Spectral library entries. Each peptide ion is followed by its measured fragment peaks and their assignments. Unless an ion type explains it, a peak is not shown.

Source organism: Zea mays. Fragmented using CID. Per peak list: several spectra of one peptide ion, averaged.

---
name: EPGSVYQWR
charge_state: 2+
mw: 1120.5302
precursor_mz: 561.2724
mz_array: [209.090, 344.164, 353.139, 361.190, 452.202, 472.220, 487.737, 489.248, 496.745, 635.285, 652.310, 734.352, 751.377, 820.400, 838.409, 877.414, 895.431, 992.478]
intensity_array: [2, 5, 9, 10, 2, 3, 2, 25, 10, 7, 100, 3, 32, 2, 15, 3, 35, 3]
ion: ["b2-H2O+", "y2-NH3+", "b4-H2O+", "y2+", "b5-H2O+", "y3-NH3+", "y8-H2O++", "y3+", "y8++", "y4-NH3+", "y4+", "y5-NH3+", "y5+", "y6-H2O+", "y6+", "y7-H2O+", "y7+", "y8+"]
Match probability: 99%